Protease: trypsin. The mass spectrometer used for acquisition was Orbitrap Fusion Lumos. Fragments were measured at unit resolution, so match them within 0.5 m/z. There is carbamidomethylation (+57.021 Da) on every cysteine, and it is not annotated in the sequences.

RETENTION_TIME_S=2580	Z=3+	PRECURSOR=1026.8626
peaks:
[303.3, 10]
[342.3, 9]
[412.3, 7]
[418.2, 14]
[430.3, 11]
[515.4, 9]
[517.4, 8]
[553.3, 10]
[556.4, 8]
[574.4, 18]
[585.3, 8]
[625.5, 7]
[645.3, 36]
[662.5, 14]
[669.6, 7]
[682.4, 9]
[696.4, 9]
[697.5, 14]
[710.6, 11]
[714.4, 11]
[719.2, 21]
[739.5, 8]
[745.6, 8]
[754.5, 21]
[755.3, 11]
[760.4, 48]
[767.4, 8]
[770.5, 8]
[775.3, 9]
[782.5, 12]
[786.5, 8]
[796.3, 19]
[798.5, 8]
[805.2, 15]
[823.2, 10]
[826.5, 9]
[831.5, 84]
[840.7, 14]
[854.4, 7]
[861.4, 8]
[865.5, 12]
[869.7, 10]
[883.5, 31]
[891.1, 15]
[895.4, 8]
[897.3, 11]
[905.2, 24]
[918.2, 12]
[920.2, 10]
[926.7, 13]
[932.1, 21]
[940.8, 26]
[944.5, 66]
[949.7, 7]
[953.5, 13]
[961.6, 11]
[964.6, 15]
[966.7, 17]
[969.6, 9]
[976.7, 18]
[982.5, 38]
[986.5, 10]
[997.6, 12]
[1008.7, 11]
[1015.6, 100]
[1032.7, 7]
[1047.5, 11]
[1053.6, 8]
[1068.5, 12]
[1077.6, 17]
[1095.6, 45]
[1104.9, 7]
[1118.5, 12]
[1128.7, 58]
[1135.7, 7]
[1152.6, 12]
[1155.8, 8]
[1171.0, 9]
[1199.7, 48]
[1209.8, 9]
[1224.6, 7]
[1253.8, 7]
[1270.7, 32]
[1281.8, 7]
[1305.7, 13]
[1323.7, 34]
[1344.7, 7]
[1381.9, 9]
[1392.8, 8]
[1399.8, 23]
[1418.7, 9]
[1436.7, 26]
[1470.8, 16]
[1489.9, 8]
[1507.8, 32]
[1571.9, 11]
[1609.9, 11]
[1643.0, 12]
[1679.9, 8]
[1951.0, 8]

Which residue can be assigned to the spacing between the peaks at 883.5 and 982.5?
The residue matching the gap of 99.0 is valine (V), residue mass 99.1.

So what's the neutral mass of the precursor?
Mass (neutral) 3077.566 Da, computed as (m/z − 1.00728) × 3.

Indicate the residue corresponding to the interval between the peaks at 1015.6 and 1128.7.
That is a gap of 113.1, so it matches leucine or isoleucine (L/I) (residue mass 113.1).

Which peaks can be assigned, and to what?
303.3 y3 +GVK; 418.2 y4 +D; 517.4 y5 +V; 574.4 y6 +G; 645.3 y7 +A; 760.4 y8 +D; 831.5 y9 +A; 944.5 y10 +L; 1015.6 y11 +A; 1128.7 y12 +I; 1199.7 y13 +A; 1270.7 y14 +A; 1399.8 y15 +E; 1470.8 y16 +A; 1571.9 y17 +T; 786.5 y17 2+; 1643.0 y18 +A; 430.3 b3 +EHY; 883.5 b7; 982.5 b8 +V; 1095.6 b9 +I; 1152.6 b10 +G; 1323.7 b12 +GN; 662.5 b12 2+; 1436.7 b13 +I; 1507.8 b14 +A; 754.5 b14 2+; 805.2 b15 2+ +T; 1679.9 b16 +A; 840.7 b16 2+; 905.2 b17 2+ +E; 940.8 b18 2+ +A; 1951.0 b19 +A; 1032.7 b20 2+ +I; 1068.5 b21 2+ +A; 1281.8 b26 2+; 556.4 y6-H2O; 997.6 y11-H2O; 869.7 y19-H2O 2+; 412.3 b3-H2O; 865.5 b7-H2O; 1077.6 b9-H2O; 1135.7 b10-NH3; 1305.7 b12-H2O; 1418.7 b13-H2O; 1489.9 b14-H2O

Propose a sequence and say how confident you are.
EHYPDLQVIGGNIATAEAAIALADAGVDGVK
Confidence: 0.98

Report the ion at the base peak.
At m/z 1015.6 the ion is y11, which denotes the last 11 residues (ALADAGVDGVK), charge 1+.

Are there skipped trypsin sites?
Missed sites: 0.

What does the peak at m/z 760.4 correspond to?
Ion: y8. m/z: 760.4. Corresponds to the last 8 residues (DAGVDGVK), charge 1+.

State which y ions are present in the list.
y3, y4, y5, y6, y7, y8, y9, y10, y11, y12, y13, y14, y15, y16, y17 and y18.